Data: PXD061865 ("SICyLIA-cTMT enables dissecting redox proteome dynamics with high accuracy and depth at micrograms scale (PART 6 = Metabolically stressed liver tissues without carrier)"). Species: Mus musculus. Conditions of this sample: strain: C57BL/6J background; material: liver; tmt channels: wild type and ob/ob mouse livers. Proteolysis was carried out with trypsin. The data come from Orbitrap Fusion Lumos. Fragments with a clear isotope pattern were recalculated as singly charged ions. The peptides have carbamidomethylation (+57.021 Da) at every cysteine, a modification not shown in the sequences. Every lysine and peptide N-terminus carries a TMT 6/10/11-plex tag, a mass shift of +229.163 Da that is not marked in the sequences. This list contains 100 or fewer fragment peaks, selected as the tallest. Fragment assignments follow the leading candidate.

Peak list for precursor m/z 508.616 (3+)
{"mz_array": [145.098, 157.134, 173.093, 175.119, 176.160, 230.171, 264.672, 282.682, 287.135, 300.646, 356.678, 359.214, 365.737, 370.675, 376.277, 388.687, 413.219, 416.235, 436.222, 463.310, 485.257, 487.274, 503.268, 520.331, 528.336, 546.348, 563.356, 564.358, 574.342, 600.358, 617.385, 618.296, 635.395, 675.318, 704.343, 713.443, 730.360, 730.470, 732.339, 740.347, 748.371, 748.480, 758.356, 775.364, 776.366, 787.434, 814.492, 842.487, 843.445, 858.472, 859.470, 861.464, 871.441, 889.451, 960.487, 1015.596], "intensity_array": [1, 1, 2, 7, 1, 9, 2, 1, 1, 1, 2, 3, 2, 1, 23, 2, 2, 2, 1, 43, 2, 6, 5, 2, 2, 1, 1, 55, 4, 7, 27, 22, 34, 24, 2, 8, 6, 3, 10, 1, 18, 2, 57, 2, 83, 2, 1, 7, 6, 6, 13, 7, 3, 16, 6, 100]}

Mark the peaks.
145.10 (int(AT-CO)), 173.09 (int(AT)), 230.17 (cleaved tag), 282.68 (y3^2), 359.21 (b1), 365.74 (y5-H2O^2), 376.28 (y1), 416.24 (b2), 463.31 (y2), 485.26 (b3-H2O), 503.27 (b3), 546.35 (y3-H2O), 564.36 (y3), 617.39 (y4-H2O), 618.30 (b4), 635.40 (y4), 675.32 (b5), 730.47 (y5-H2O), 748.37 (a6), 748.48 (y5), 758.36 (b6-H2O), 776.37 (b6), 871.44 (b7-H2O), 889.45 (b7), 960.49 (b8)

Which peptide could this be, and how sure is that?
EGSDGTLATSK (prob. 0.99)